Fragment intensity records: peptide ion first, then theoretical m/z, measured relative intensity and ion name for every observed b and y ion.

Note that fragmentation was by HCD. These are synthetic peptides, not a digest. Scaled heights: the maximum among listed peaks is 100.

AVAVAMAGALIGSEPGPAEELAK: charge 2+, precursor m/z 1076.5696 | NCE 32
[147.113, 4] (y1)
[171.113, 7] (b2)
[218.150, 5] (y2)
[242.150, 26] (b3)
[331.234, 5] (y3)
[341.218, 9] (b4)
[412.255, 16] (b5)
[460.277, 9] (y4)
[543.296, 12] (b6)
[589.319, 5] (y5)
[614.333, 11] (b7)
[671.354, 15] (b8)
[741.396, 2] (y15++)
[742.392, 31] (b9)
[757.409, 14] (y7)
[814.430, 6] (y8)
[855.476, 12] (b10)
[911.483, 100] (y9)
[968.560, 3] (b11)
[1040.526, 8] (y10)
[1127.558, 14] (y11)
[1184.579, 58] (y12)
[1297.663, 24] (y13)
[1410.747, 12] (y14)
[1481.785, 7] (y15)
[1538.806, 14] (y16)
[1609.843, 7] (y17)
[1740.884, 3] (y18)
[1811.921, 1] (y19)

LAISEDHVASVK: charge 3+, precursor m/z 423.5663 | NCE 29
[147.113, 21] (y1)
[185.128, 42] (b2)
[246.181, 4] (y2)
[298.213, 1] (b3)
[320.692, 6] (y6++)
[333.213, 8] (y3)
[378.206, 10] (y7++)
[404.250, 15] (y4)
[442.727, 8] (y8++)
[486.243, 100] (y9++)
[503.319, 10] (y5)
[542.785, 53] (y10++)
[578.304, 27] (y11++)
[640.378, 14] (y6)
[755.405, 16] (y7)
[884.447, 15] (y8)
[971.479, 57] (y9)
[1084.563, 1] (y10)

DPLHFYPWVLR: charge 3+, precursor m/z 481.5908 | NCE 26
[175.119, 14] (y1)
[194.139, 3] (y3++)
[213.087, 6] (b2)
[288.203, 36] (y2)
[335.705, 100] (y5++)
[387.184, 16] (b6++)
[387.271, 89] (y3)
[417.237, 2] (y6++)
[435.711, 18] (b7++)
[463.230, 11] (b4)
[528.751, 2] (b8++)
[559.301, 3] (y8++)
[573.351, 66] (y4)
[610.298, 33] (b5)
[615.843, 8] (y9++)
[670.404, 78] (y5)
[773.362, 76] (b6)
[870.414, 12] (b7)
[1056.494, 8] (b8)